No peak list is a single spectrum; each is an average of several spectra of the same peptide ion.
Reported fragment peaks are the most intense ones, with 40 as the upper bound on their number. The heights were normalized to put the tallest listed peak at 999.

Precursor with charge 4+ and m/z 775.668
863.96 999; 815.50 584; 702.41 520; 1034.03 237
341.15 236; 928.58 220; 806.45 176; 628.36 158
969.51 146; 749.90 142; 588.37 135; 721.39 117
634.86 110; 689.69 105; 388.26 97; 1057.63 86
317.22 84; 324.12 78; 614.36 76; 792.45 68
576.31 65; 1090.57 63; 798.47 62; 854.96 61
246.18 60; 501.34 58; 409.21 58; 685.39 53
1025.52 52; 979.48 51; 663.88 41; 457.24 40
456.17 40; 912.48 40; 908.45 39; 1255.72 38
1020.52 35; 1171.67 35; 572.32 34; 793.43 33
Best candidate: KLQQYREM[Carbamidomethyl]LIADGIDPNELLNSLAAVK, probability 40%; or [Carbamidomethyl]-KLQQYREMLIADGIDPNELLNSLAAVK, probability 30%; or K[Carbamidomethyl]LQQYREMLIADGIDPNELLNSLAAVK, probability 5%
The peaks do not settle the modification site.
Fragment annotation (top candidate): 246.18 -> y2, 317.22 -> y3, 388.26 -> y4, 501.34 -> y5, 588.37 -> y6, 702.41 -> y7, 815.50 -> y8, 928.58 -> y9, 1057.63 -> y10, 1171.67 -> y11, 634.86 -> y12²⁺, 685.39 -> y7-NH3, 798.47 -> y8-NH3, 341.15 -> internal PNE, 456.17 -> internal DPNE

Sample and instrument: The sample comes from Escherichia coli. Spectra were acquired by HCD fragmentation.